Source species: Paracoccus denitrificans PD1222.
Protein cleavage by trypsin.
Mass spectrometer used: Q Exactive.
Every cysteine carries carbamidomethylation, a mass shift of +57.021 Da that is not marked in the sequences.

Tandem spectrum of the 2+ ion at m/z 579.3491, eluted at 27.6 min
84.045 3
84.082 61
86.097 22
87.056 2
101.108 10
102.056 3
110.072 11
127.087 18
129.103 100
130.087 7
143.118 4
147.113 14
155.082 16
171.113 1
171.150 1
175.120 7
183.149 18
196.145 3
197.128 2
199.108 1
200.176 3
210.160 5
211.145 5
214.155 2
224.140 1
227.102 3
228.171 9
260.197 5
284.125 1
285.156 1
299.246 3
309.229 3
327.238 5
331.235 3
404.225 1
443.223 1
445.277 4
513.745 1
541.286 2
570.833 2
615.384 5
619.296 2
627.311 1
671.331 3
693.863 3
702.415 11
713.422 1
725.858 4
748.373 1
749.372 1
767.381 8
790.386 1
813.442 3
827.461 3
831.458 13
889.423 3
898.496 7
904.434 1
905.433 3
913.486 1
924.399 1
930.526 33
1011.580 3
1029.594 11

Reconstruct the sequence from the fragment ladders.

At charge 2+, a precursor m/z of 579.3491 gives a neutral mass of 1156.684 Da.

We read the y series from the C-terminus, starting from water plus a proton (19.018):
y1 147.113: +128.095 = K
y2 260.197: +113.084 = L/I
y3 331.235: +71.038 = A
y4 445.277: +114.042 = N
y6 615.384: +170.107 = a gap that could be A + V, or G + L/I
y7 702.415: +87.031 = S
y8 831.458: +129.043 = E
y9 930.526: +99.068 = V
y10 1029.594: +99.068 = V
Whole peptide (MH+) minus the last y ion: 128.10 = K

Start at 1.007 (a proton) and follow the b series from the N-terminus:
b2 228.171: +227.164 = a gap that could be K + V
b3 327.238: +99.067 = V
b? 713.422: +386.184 = a stretch of undetermined residues
b? 827.461: +114.039 = N
b? 898.496: +71.035 = A
b? 1011.580: +113.084 = L/I
How far from the last b ion to MH+ minus water? 128.10 = K

Together the steps give KVVES[170.107]NALK, with each open stretch written as its mass. L is written for L/I.

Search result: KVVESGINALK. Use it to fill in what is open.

GI accounts for the 170.107 gap (calc. 170.106).
Calculated mass 1156.682 Da; observed 1156.684 Da.

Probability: 0.99
Peak assignments:
84.045	imm(E-H2O)
84.082	imm(K-NH3)
86.097	imm(L/I)
87.056	imm(N)
101.108	a_1
102.056	imm(E)
129.103	y_1-H2O
130.087	y_1-NH3
147.113	y_1
200.176	a_2
210.160	b_2-H2O
211.145	b_2-NH3
228.171	b_2
260.197	y_2
285.156	int. GIN
299.246	a_3
309.229	b_3-H2O
327.238	b_3
331.235	y_3
445.277	y_4
570.833	p-NH3++
615.384	y_6
702.415	y_7
713.422	b_7
813.442	y_8-H2O
827.461	b_8
831.458	y_8
898.496	b_9
930.526	y_9
1011.580	b_10
1029.594	y_10